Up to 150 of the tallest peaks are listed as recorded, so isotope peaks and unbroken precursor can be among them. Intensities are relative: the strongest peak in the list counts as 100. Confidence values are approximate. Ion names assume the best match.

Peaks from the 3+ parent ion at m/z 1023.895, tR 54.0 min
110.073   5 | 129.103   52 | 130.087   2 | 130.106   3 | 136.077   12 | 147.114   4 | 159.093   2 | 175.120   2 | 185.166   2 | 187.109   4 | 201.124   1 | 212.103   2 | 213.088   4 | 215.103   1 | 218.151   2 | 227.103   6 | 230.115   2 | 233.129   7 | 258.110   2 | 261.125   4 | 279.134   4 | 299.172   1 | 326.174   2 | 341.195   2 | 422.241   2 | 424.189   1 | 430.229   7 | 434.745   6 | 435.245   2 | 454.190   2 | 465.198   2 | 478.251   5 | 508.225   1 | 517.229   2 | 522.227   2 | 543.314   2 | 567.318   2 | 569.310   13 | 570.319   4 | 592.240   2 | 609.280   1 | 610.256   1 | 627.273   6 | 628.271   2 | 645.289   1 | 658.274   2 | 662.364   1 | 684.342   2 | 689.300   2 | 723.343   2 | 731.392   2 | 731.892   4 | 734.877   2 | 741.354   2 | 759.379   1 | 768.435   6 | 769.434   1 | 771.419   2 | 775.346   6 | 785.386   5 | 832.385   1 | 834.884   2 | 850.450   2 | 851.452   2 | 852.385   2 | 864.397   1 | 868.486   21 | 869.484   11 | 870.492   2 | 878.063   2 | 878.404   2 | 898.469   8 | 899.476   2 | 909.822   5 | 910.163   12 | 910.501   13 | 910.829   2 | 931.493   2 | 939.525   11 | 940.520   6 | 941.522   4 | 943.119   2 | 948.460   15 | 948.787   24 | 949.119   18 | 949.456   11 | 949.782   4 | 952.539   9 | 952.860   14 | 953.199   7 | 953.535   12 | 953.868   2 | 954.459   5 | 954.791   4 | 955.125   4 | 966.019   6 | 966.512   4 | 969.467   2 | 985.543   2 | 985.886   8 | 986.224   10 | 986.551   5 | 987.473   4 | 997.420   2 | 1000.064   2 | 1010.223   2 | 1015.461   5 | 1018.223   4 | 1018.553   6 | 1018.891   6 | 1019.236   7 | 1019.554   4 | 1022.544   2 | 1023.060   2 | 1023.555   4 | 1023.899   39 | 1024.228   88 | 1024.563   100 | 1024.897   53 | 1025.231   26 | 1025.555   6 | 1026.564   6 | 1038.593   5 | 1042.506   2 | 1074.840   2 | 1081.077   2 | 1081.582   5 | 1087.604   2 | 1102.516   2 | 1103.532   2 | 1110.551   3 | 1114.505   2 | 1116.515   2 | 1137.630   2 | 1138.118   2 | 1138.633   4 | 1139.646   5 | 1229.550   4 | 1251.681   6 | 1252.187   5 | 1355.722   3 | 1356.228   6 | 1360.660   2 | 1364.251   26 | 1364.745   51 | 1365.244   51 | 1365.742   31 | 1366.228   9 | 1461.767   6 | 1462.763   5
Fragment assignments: 147.114 y1 +K, 218.151 y2 +A, 422.241 y4 +GF, 569.310 y5 +F, 684.342 y6 +D, 785.386 y7 +T, 898.469 y8 +L, 1026.564 y9 +K, 1139.646 y10 +L, 1081.077 y19(2+), 1137.630 y20(2+) +L, 1364.251 y24(2+), 985.543 y26(3+) +VK, 215.103 b2 +DV, 966.019 b17(2+), 129.103 y1-H2O, 130.087 y1-NH3, 201.124 y2-NH3, 768.435 y14-NH3(2+), 1355.722 y24-NH3(2+), 326.174 b3-NH3, 187.109 a2, 1018.223 parent-NH3(3+), 1023.899 parent(3+), 567.318 PENLL internal, 136.077 immonium Y, 130.106 y1-H2O+i, 899.476 y8+i, 966.512 b17(2+)+i, 1018.553 parent-NH3(3+)+i, 1018.891 parent-NH3(3+)+2i, 1024.228 parent(3+)+i, 1024.563 parent(3+)+2i, 1024.897 parent(3+)+3i, 1356.228 y24-NH3(2+)+i, 1364.745 y24(2+)+i, 1365.244 y24(2+)+2i, 1365.742 y24(2+)+3i
Likeliest peptide: DVKPENLLYTSKEKDAVLKLTDFGFAK, probability 99%
Formula: C141H225N33O43; Monoisotopic mass: 3068.6434 Da; Share of listed intensity explained: 54%; From protein: MAP kinase-activated protein kinase 3 (MAPKAPK3, Q16644); Precursor neutral mass: 3068.663 Da

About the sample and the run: The origin of the sample is Homo sapiens. Proteins were proteolysed with trypsin. The data were collected using HCD fragmentation.